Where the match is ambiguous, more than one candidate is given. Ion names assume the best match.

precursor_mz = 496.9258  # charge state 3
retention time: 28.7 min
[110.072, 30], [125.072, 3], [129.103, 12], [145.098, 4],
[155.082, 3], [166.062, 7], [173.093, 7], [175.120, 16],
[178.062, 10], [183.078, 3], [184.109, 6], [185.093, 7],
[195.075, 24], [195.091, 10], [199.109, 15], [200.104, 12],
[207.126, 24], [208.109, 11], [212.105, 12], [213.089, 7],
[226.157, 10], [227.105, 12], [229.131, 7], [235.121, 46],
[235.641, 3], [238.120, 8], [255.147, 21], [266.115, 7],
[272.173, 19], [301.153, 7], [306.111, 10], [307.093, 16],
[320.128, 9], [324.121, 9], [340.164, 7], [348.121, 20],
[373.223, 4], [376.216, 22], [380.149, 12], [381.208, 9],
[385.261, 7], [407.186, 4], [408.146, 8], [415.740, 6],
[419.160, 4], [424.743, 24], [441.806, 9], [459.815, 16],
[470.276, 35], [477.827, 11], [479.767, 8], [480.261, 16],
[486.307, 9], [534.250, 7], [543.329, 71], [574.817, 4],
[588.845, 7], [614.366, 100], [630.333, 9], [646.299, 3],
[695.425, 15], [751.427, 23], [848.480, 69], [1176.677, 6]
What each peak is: 110.072: immonium H | 145.098: int TA-CO | 155.082: int TA-H2O | 173.093: int TA | 175.120: y1 | 184.109: a2 | 195.075: b2-NH3 | 199.109: int PE-CO | 200.104: int AQ | 207.126: int PH-CO | 212.105: b2 | 227.105: int PE | 235.121: int PH | 255.147: y2-NH3 | 272.173: y2 | 301.153: int TAQ | 324.121: b3-NH3 | 376.216: y7++ | 385.261: y3 | 415.740: y8-H2O++ | 424.743: y8++ | 479.767: y9-H2O++ | 480.261: y9-NH3++ | 486.307: y4 | 543.329: y5 | 574.817: y11++ | 614.366: y6 | 630.333: y12-H2O++ | 751.427: y7 | 848.480: y8
Best match: NPETAQPHAGTLPR (prob. 0.99)
Modified residues: none
Formula: C63H101N21O21
Theoretical neutral mass: 1487.7481 Da
Precursor error: +5.0 ppm
Protein: Rho GTPase-activating protein 17 (ARHGAP17, Q68EM7)
Species: Homo sapiens
Measured neutral mass: 1487.756 Da

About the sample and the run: Organism: Homo sapiens. These are HCD spectra.